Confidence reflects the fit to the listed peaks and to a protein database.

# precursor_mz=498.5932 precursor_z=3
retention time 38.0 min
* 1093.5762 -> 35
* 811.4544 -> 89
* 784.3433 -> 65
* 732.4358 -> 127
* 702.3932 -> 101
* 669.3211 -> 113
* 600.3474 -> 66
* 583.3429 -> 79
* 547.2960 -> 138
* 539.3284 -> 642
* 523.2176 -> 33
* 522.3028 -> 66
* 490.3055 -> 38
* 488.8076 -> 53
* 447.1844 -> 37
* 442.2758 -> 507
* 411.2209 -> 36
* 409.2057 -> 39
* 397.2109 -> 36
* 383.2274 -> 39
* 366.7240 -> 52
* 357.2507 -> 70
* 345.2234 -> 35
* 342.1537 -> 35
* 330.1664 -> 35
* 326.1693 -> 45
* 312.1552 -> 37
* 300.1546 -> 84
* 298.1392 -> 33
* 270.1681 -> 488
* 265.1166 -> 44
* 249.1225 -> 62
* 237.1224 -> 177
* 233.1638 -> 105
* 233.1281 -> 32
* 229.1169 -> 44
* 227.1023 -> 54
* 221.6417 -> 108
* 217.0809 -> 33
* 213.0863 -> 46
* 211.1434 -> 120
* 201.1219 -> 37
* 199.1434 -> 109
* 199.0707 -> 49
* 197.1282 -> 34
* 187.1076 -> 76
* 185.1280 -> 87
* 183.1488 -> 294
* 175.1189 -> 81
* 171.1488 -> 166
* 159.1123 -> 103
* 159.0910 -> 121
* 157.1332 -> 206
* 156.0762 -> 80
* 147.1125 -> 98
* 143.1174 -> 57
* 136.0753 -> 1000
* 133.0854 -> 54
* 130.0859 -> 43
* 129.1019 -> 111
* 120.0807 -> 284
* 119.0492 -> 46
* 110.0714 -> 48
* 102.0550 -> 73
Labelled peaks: {"175.1189": "y1 +R", "345.2234": "y3 +LG", "442.2758": "y4 +P", "221.6417": "y4++", "539.3284": "y5 +P", "270.1681": "y5++", "702.3932": "y6 +Y", "199.1434": "b2 +VV", "522.3028": "y5-NH3", "411.2209": "b4-H2O", "171.1488": "a2", "183.1488": "int(PL-CO)", "199.0707": "int(SE-H2O)", "201.1219": "int(VE-CO)", "211.1434": "int(PL)", "217.0809": "int(SE)", "229.1169": "int(VE)", "249.1225": "int(TF)", "312.1552": "int(VET-H2O)", "330.1664": "int(VET)", "102.0550": "immonium E", "120.0807": "immonium F", "136.0753": "immonium Y"}
Proposed peptide: VVETFSEYPPLGR
Assignment confidence: 99%
Mods: none
Monoisotopic mass: 1492.7562 Da
Intensity explained: 60%
Backbone bonds with an ion: 6 of 12
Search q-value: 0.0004
Precursor neutral mass: 1492.758 Da
Residues whose order the peaks leave open: E3-E7, L11-G12

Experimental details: Sample: Arabidopsis thaliana. Sample conditions: material: anthers; time: flower stage 12-15; genotype: QQS overexpression (35S:QQS-GFP); extract: anti-GFP immunoprecipitation. The digesting enzyme was trypsin. MS2 spectra: HCD, acquired on LTQ.